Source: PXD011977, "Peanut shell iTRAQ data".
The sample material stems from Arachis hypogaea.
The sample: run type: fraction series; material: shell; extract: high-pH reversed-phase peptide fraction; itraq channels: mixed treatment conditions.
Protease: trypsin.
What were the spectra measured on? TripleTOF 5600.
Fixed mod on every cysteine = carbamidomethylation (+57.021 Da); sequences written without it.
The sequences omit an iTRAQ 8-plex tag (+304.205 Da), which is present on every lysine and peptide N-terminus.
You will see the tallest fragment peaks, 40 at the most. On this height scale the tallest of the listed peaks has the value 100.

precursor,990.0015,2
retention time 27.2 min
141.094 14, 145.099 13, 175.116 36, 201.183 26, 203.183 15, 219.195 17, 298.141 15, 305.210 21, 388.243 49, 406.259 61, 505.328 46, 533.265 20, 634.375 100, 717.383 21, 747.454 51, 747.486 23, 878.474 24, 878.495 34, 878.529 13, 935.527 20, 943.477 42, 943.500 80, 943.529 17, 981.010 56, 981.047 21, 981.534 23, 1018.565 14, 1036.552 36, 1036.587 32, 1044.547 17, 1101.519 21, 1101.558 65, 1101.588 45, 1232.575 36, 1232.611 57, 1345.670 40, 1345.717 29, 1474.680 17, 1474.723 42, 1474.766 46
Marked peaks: b3 (634.375), y11 (1101.558), b1 (406.259), y12 (1232.611), precursor-H2O 2+ (981.010), b4 (747.454), b2 (505.328), y14 (1474.723), y9 (943.477), y13 (1345.670), y1 (175.116), b7 (1036.552), b5 (878.495), cleaved tag (305.210), y7 (717.383), y5 (533.265), b6 (935.527), y10 (1044.547), internal PEA (298.141), b7-H2O (1018.565)
Likeliest peptide: TVELMGTPEAISAAER
Confidence: confident, 99%
Other possibilities: none
Formula: C77[13C]7H143N22[15N]O29S
Monoisotopic mass: 1978.0348 Da
Cleavages seen: 10 of 15
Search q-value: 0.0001
Residues the ladder does not order: P8-E9, A10-I11, S12-E15